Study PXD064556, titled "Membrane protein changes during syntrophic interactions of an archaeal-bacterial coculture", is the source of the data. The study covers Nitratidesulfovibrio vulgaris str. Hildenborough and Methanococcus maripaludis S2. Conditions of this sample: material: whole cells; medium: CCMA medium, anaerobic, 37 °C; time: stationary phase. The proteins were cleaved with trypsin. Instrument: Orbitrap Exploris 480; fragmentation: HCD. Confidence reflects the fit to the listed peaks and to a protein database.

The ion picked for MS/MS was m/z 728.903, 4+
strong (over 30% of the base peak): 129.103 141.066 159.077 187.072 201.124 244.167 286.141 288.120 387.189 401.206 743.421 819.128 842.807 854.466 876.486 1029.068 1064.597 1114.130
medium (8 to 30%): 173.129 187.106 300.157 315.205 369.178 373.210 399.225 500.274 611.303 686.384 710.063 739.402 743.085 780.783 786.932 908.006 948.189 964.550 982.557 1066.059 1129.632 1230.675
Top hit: ADVTADIVAELNKTQITFKPIEAEAPK
Estimated probability: 0.99
Modified residues: none | Formula: C130H214N32O43 | Matched intensity: 92% | Bond coverage: 17 of 26 | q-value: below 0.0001 | Protein match: Lipoprotein, putative (DVU_1537, Q72BU7) | Protein positions: 136-162 | Precursor neutral mass: 2911.583 Da | Residues the ladder does not order: A1-D2, N12-K13, T14-I16, P20-E24, P26-K27
Ions assigned: y2 +PK at 244.167, y3 +A at 315.205, y8 at 854.466, y9 +K at 982.557, y10 +F at 1129.632, y11 +T at 1230.675, y14^2+ +TQI at 786.932, y16^2+ +NK at 908.006, y17^2+ +L at 964.550, y18^2+ +E at 1029.068, y18^3+ at 686.384, y19^2+ +A at 1064.597, y19^3+ at 710.063, y20^2+ +V at 1114.130, y20^3+ at 743.085, y21^3+ +I at 780.783, y22^3+ +D at 819.128, y23^3+ +A at 842.807, y24^3+ +T at 876.486, b2 +AD at 187.072, b3 +V at 286.141, b4 +T at 387.189, y1-H2O at 129.103, y7-H2O at 739.402, b4-H2O at 369.178, a2 at 159.077, internal VT-CO at 173.129, internal VT at 201.124, internal TAD at 288.120, internal ADI at 300.157, internal ADIV at 399.225, internal TADI at 401.206, internal PIEAEA at 611.303, y20^3+ M+1 at 743.421